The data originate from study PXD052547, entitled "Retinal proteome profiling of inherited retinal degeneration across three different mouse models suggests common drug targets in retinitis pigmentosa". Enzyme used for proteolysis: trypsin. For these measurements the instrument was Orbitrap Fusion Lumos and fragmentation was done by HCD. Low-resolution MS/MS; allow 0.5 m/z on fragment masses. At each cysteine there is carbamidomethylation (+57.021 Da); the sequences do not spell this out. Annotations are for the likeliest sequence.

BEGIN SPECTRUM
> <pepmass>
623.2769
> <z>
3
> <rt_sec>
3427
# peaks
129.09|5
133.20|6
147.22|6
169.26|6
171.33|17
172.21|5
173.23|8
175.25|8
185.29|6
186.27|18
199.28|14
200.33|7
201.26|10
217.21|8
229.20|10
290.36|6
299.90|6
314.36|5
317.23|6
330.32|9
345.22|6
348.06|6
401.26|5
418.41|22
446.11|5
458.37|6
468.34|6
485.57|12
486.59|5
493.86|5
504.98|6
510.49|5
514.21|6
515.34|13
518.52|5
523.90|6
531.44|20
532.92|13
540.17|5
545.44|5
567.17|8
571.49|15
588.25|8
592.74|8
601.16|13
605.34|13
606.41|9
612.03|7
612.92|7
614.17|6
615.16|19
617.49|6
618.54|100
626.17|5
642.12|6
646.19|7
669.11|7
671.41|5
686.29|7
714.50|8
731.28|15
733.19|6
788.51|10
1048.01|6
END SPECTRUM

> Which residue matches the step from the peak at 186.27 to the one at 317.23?
Here the gap is 130.96, a match for methionine (M) with its residue mass of 131.04.

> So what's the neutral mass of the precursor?
1866.809 Da = 3 × (m/z − 1.00728).

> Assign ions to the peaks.
175.25  y1 +R
290.36  y2 +D
418.41  y3 +Q
531.44  y4 +L
618.54  y5 +S
731.28  y6 +L
612.03  y10^2
733.19  y12^2 +EI
186.27  b2 +GQ
317.23  b3 +M
714.50  y6-17
169.26  b2-17
515.34  b5-18

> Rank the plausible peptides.
GQMSEITDDCLSLQDR
Posterior probability: 0.99
Could also be: n/a

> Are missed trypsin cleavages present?
Missed cleavages: none.

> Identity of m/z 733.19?
The m/z 733.19 peak is y12^2, meaning the last 12 residues (EITDDCLSLQDR), charge 2+.

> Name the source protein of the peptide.
Gamma-crystallin B (Crygb, P04344), residues 101 to 116.

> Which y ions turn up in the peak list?
y1, y2, y3, y4, y5, y6, y10 and y12.